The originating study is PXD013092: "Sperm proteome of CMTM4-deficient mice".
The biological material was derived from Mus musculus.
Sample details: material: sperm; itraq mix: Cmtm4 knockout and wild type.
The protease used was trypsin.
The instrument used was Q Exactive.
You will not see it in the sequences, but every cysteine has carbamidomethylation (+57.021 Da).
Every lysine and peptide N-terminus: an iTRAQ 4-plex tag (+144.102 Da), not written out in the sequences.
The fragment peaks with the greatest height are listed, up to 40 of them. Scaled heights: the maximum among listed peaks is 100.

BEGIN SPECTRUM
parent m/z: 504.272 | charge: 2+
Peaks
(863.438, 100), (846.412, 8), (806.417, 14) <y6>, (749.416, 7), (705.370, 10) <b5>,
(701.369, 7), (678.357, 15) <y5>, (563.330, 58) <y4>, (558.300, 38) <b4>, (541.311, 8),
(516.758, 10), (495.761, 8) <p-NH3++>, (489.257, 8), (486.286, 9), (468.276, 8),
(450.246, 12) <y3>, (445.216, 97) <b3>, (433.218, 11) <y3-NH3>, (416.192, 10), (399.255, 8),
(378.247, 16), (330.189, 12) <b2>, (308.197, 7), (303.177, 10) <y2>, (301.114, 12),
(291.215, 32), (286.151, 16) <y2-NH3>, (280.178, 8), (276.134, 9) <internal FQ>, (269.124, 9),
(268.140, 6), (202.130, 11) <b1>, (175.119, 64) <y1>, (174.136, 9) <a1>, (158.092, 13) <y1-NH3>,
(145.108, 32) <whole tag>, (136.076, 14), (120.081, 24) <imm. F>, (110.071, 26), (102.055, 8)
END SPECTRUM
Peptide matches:
- GQDIFQR (0.99)
Modifications: only the fixed ones | Elemental formula: C41[13C]3H70N13[15N]O13 | Intensity explained: 59% | Backbone bonds with an ion: 6 of 6 | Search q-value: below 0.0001 | Protein's organism: Mus musculus | Precursor neutral mass: 1006.529 Da | Residues whose order the peaks leave open: none